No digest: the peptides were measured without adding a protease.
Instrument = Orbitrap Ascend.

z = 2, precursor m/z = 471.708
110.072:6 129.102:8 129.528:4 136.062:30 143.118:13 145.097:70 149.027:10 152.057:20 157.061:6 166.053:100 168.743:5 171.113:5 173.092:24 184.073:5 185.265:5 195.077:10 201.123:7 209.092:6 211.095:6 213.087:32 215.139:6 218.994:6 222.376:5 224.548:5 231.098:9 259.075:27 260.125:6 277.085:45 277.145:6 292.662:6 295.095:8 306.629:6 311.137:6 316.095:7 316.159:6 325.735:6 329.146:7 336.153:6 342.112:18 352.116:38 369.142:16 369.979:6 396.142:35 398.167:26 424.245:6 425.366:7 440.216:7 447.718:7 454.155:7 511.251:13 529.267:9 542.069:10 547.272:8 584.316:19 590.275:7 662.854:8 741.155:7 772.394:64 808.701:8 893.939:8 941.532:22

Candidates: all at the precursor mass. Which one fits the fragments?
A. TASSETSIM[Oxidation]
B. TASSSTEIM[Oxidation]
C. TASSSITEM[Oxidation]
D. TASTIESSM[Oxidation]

Best fit: C
Tally of matched b and y ions: 3 for A, 3 for B, 6 for C and 3 for D.

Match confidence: firm
Peak annotations: 145.097 is a(2); 166.053 is y(1); 173.092 is b(2); 231.098 is y(2)-64; 260.125 is b(3); 277.085 is y(2)-18; 295.095 is y(2); 329.146 is b(4)-18; 396.142 is y(3); 529.267 is b(6)-18; 547.272 is b(6)